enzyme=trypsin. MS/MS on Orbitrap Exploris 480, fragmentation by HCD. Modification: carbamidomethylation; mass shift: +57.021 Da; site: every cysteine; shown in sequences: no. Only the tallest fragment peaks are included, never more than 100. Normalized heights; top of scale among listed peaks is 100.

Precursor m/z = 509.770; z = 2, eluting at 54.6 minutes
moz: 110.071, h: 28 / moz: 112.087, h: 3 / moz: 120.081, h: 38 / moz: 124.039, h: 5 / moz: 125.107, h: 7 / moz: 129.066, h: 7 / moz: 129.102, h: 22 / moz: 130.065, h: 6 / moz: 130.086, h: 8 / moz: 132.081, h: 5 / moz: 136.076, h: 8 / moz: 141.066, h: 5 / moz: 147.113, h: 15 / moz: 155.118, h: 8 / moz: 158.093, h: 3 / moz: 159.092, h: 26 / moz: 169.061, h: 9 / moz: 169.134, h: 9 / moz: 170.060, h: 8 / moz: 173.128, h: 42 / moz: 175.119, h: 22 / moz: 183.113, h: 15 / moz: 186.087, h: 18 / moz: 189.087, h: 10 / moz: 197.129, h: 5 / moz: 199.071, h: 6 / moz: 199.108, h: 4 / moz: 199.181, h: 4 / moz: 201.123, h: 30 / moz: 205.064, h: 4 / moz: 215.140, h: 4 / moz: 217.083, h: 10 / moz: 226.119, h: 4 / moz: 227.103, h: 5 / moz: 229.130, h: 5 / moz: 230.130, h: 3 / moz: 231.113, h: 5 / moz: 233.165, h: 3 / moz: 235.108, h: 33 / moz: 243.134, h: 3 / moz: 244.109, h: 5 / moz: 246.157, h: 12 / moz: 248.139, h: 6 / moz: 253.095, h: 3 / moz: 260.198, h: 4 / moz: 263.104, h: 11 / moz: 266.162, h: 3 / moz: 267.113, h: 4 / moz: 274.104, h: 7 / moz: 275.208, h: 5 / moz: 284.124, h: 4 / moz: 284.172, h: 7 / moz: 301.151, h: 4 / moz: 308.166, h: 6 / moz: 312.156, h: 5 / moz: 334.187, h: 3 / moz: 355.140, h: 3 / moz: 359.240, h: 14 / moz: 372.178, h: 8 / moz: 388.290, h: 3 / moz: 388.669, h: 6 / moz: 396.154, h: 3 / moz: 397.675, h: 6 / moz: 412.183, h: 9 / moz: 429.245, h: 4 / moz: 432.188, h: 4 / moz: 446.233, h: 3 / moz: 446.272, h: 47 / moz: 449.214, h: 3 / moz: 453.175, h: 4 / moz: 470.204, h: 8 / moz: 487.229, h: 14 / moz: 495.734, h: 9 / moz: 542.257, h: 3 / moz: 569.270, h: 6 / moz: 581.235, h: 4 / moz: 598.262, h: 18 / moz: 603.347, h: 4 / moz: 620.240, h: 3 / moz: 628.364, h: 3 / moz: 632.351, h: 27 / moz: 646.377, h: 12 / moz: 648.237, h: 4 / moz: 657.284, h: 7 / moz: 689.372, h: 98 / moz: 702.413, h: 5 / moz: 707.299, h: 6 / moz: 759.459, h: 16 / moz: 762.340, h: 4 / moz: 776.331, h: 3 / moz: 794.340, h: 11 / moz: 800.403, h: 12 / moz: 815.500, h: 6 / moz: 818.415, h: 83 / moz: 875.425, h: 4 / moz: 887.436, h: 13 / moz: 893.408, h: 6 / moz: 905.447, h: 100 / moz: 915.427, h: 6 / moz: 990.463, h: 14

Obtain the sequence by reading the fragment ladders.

The precursor at m/z 509.770 with charge 2+ has a neutral mass of 1017.525 Da.

y series, C-terminal residue first, counted from water plus a proton (19.018):
y1 175.119: +156.101 = R
y2 246.157: +71.038 = A
y3 359.240: +113.083 = L/I
y4 446.272: +87.032 = S
y5 632.351: +186.079 = W
y6 689.372: +57.021 = G
y7 818.415: +129.043 = E
y8 905.447: +87.032 = S
Whole peptide (MH+) minus the last y ion: 113.09 = L/I

The match is LSEGWSLAR (calculated mass 1017.524 Da). The steps do not tell L from I, so the letters chosen there are not shown by the ladders.

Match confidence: firm
Ions assigned: 175.119 (y1) | 246.157 (y2) | 359.240 (y3) | 446.272 (y4) | 632.351 (y5) | 689.372 (y6) | 818.415 (y7) | 905.447 (y8) | 201.123 (b2) | 158.093 (y1-NH3) | 229.130 (y2-NH3) | 429.245 (y4-NH3) | 308.166 (y5-NH3²⁺) | 800.403 (y7-H2O) | 887.436 (y8-H2O) | 183.113 (b2-H2O) | 312.156 (b3-H2O) | 173.128 (a2) | 189.087 (internal-SE-CO) | 199.071 (internal-SE-H2O) | 217.083 (internal-SE) | 244.109 (internal-GW) | 274.104 (internal-SEG) | 112.087 (imm. R-NH3) | 159.092 (imm. W)
Probably co-isolated: WPEGQIGQFPVHDEEHK (4+), giving 147.113 (y1) | 284.172 (y2) | 470.204 (b4) | 542.257 (y4) | 598.262 (b5) | 657.284 (y5) | 794.340 (y6) | 893.408 (y7) | 990.463 (y8)